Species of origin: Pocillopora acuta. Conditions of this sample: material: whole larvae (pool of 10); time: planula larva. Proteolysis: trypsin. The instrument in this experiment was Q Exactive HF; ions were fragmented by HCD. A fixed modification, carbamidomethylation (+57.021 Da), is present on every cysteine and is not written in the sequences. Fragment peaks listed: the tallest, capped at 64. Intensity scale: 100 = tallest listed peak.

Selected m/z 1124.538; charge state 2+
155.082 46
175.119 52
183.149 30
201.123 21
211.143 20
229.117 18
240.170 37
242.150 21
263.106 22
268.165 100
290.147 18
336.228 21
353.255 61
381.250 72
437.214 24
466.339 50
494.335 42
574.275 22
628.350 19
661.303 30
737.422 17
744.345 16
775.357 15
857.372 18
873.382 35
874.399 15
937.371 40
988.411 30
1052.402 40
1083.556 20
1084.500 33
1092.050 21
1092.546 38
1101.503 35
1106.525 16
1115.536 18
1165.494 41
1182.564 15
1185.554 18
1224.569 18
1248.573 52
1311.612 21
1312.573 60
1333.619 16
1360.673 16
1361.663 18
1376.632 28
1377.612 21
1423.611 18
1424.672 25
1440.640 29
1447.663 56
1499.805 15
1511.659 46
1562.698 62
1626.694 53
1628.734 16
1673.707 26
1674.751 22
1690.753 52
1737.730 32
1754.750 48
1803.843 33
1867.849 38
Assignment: GPILLQDAQFLDEM(+15.99)SHFDR
Match probability: 0.99
Alternative assignments: none
Mods: oxidation on M14; Calculated mass: 2247.0630 Da; Backbone bonds with an ion: 16 of 18; Precursor neutral mass: 2247.061 Da
Explained peaks:
155.082 46 b2
175.119 52 y1
183.149 30 internal PI-CO
201.123 21 internal LD-CO
211.143 20 internal PI
229.117 18 internal LD
240.170 37 a3
242.150 21 internal LQ
263.106 22 unassigned
268.165 100 b3
290.147 18 y2
336.228 21 unassigned
353.255 61 a4
381.250 72 b4
437.214 24 y3
466.339 50 a5
494.335 42 b5
574.275 22 y4
628.350 19 unassigned
661.303 30 y5
737.422 17 b7
744.345 16 y6-CH4SO
775.357 15 unassigned
857.372 18 unassigned
873.382 35 y7-CH4SO
874.399 15 unassigned
937.371 40 y7
988.411 30 y8-CH4SO
1052.402 40 y8
1083.556 20 unassigned
1084.500 33 unassigned
1092.050 21 unassigned
1092.546 38 prec-CH4SO++
1101.503 35 y9-CH4SO
1106.525 16 unassigned
1115.536 18 prec-H2O++
1165.494 41 y9
1182.564 15 unassigned
1185.554 18 unassigned
1224.569 18 unassigned
1248.573 52 y10-CH4SO
1311.612 21 unassigned
1312.573 60 y10
1333.619 16 unassigned
1360.673 16 unassigned
1361.663 18 unassigned
1376.632 28 y11-CH4SO
1377.612 21 unassigned
1423.611 18 y11-NH3
1424.672 25 unassigned
1440.640 29 y11
1447.663 56 y12-CH4SO
1499.805 15 unassigned
1511.659 46 y12
1562.698 62 y13-CH4SO
1626.694 53 y13
1628.734 16 unassigned
1673.707 26 unassigned
1674.751 22 unassigned
1690.753 52 y14-CH4SO
1737.730 32 y14-NH3
1754.750 48 y14
1803.843 33 unassigned
1867.849 38 y15